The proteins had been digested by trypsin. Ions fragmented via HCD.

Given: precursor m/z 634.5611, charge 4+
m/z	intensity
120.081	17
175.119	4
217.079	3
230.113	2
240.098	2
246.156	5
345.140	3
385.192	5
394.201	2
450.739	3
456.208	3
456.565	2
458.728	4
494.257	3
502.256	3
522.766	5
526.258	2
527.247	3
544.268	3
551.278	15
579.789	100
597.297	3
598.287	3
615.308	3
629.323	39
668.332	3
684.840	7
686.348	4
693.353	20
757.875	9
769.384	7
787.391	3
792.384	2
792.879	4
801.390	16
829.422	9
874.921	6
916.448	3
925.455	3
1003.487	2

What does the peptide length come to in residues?
Length: 29 residues.

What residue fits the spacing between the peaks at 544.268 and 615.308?
Observed 71.040, residue mass 71.037, matched to alanine (A).

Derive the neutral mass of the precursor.
2534.215 Da. Working: subtract the proton mass 1.00728 from the m/z, then multiply by 4.

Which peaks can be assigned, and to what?
  175.12 y(1)+ +R
  246.16 y(2)+ +A
  450.74 y(11)++
  494.26 y(12)++ +S
  522.77 y(13)++ +G
  551.28 y(14)++ +G
  579.79 y(15)++ +G
  629.32 y(16)++ +V
  693.35 y(17)++ +Q
  757.88 y(18)++ +E
  801.39 y(19)++ +S
  874.92 y(20)++ +F
  925.46 y(21)++ +T
  769.38 y(27)+++
  230.11 b(2)+ +QT
  544.27 b(6)+
  615.31 b(7)+ +A
  686.35 b(8)+ +A
  787.39 b(9)+ +T
  684.84 y(17)-NH3++
  792.38 y(19)-H2O++
  792.88 y(19)-NH3++
  456.21 b(5)-NH3+
  526.26 b(6)-H2O+
  527.25 b(6)-NH3+
  597.30 b(7)-H2O+
  598.29 b(7)-NH3+
  668.33 b(8)-H2O+
  916.45 b(10)-H2O+
  1003.49 b(11)-H2O+
  345.14 SEQ internal
  120.08 imm F

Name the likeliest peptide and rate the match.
{"QTTAAAAATFSEQVGGGSGGAGRGGAAAR": 0.99}

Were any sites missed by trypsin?
Cleavage was missed after R23, for a total of 1.